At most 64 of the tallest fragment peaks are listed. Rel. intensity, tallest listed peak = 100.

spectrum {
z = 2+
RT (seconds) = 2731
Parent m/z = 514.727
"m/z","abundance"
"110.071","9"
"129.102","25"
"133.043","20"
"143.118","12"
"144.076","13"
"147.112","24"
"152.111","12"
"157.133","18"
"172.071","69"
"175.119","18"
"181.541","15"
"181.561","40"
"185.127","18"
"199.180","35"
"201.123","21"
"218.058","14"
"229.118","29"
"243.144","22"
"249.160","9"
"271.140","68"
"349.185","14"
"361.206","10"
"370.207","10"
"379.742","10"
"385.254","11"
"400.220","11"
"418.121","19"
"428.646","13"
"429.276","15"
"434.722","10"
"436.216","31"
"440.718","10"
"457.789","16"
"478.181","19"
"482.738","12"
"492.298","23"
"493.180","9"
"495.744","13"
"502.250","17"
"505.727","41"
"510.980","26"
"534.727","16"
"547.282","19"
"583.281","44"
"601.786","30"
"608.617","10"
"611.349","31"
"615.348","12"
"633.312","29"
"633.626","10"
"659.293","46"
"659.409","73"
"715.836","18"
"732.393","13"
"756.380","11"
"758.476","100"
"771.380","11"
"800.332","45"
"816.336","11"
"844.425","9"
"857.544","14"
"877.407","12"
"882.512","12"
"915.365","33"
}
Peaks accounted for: y1 (175.119); y3 (349.185); y4 (436.216); y5 (583.281); y7 (800.332); y8 (915.365); b2 (229.118); a2 (201.123); precursor-H2O 2+ (505.727); Imm-C(cam) (133.043)
First choice: LDGC[+57.0215]FSSSR
How sure: 0.99
Could also be: -
Elemental formula: C41H65N13O16S; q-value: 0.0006; Protein: Alpha-N-acetylgalactosaminidase (Naga, Q9QWR8); Protein positions: 155-163; Observed mass: 1027.439 Da; Order not shown by the fragments: G3-C4

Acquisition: Material from Mus musculus was analysed. Conditions of this sample: strain: immortalized bone-marrow-derived macrophages (iBMDM); material: cells; genotype: wild type; treatment: Pam3CSK4 priming then transfected Kdo2-lipid A (double stimulation); time: 6 h priming then 24 h transfection. Cleavage enzyme: trypsin. Spectra were acquired by HCD fragmentation; the instrument was LTQ Orbitrap Elite.